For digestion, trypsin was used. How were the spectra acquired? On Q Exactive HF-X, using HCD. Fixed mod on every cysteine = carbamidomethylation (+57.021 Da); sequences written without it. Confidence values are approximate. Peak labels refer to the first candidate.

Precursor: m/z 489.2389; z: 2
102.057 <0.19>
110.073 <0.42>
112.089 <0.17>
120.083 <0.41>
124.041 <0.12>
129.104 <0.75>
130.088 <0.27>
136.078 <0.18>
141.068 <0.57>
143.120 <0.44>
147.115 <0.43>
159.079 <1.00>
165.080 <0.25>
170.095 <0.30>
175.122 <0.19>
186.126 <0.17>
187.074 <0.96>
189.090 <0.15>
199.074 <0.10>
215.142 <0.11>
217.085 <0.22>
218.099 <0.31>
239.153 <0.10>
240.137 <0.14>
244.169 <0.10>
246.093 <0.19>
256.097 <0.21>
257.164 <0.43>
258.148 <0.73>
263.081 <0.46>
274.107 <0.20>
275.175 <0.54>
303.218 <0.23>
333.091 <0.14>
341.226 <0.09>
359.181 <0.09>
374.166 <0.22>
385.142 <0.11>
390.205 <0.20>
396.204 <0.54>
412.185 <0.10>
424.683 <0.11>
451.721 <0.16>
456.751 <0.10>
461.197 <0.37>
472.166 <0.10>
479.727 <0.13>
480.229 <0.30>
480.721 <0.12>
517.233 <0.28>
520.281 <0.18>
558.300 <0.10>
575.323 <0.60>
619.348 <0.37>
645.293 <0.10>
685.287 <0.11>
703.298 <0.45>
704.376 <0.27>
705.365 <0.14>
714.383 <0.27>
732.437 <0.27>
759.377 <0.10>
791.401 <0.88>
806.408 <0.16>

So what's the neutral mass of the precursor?
The neutral mass is 976.463 Da, from (m/z − 1.00728) × 2.

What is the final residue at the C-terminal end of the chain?
Lysine (K).

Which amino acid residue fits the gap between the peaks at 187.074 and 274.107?
The two peaks differ by 87.033; this matches serine (S), residue mass 87.032.

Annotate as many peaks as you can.
147.115,y_1 +K
275.175,y_2 +Q
390.205,y_3 +D
575.323,y_5 +GK
791.401,y_7 +SE
396.204,y_7++
187.074,b_2 +GE
274.107,b_3 +S
703.298,b_7
129.104,y_1-H2O
130.088,y_1-NH3
257.164,y_2-H2O
258.148,y_2-NH3
558.300,y_5-NH3
451.721,y_8-H2O++
256.097,b_3-H2O
385.142,b_4-H2O
685.287,b_7-H2O
159.079,a_2
480.229,parent-H2O++
480.721,parent-NH3++
186.126,int. GK
189.090,int. ES-CO
199.074,int. ES-H2O
217.085,int. ES
102.057,E immonium

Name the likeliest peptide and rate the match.
GESEGKDQK
Reliability: very strong, 99%

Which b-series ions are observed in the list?
b2, b3 and b7.

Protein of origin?
Glucose-6-phosphate isomerase (pgi, A0A2R8A240, Carnobacterium divergens), residues 289 to 297; it is shared, with other genes numbering 2.

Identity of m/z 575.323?
That peak, m/z 575.323, is y_5: the last 5 residues (GKDQK), charge 1+.

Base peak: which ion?
The annotation at m/z 159.079 is a_2, which stands for the first 2 residues (GE), charge 1+, minus CO.